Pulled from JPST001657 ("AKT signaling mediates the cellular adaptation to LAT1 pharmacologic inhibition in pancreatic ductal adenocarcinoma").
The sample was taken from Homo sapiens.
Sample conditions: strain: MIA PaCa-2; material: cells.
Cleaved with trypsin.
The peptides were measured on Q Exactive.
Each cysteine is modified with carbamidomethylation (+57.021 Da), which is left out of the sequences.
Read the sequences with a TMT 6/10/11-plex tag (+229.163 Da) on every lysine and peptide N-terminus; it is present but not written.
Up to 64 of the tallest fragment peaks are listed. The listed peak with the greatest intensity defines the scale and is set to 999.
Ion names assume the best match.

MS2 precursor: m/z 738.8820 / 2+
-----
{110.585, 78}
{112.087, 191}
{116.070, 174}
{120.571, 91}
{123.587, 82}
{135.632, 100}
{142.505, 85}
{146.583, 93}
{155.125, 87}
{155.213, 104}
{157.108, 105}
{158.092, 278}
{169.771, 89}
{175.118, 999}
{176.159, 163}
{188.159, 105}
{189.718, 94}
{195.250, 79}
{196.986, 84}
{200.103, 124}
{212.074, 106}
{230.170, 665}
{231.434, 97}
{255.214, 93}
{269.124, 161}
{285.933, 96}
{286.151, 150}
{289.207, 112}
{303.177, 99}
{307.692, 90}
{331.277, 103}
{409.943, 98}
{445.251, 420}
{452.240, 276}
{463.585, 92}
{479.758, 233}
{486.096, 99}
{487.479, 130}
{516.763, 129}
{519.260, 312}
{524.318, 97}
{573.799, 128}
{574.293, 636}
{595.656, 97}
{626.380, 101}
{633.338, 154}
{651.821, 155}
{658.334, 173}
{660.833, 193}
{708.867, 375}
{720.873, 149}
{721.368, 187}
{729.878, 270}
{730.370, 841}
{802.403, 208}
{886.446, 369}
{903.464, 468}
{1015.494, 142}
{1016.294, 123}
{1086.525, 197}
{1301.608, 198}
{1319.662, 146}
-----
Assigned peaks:
175.118: y1 +R
303.177: y2 +Q
445.251: y4 +AA
574.293: y5 +E
802.403: y7 +LD
479.758: y8++ +R
519.260: b3 +SSD
903.464: b6 +RLD
452.240: b6++
516.763: b7++ +E
651.821: b10++ +AAQ
157.108: y1-H2O
158.092: y1-NH3
286.151: y2-NH3
658.334: b4-NH3
886.446: b6-NH3
1015.494: b7-NH3
1086.525: b8-NH3
289.207: a1
729.878: p-H2O++
730.370: p-NH3++
200.103: internal-AQ
112.087: imm. R-NH3
230.170: cleaved tag
Match: SSDRLDEAAQR (0.95)
Elemental formula: C56[13C]4H102N19[15N]O23
Monoisotopic mass: 1475.7531 Da
Mass error: -2.5 ppm
Intensity explained: 62%
Protein's organism: Homo sapiens
Neutral mass: 1475.749 Da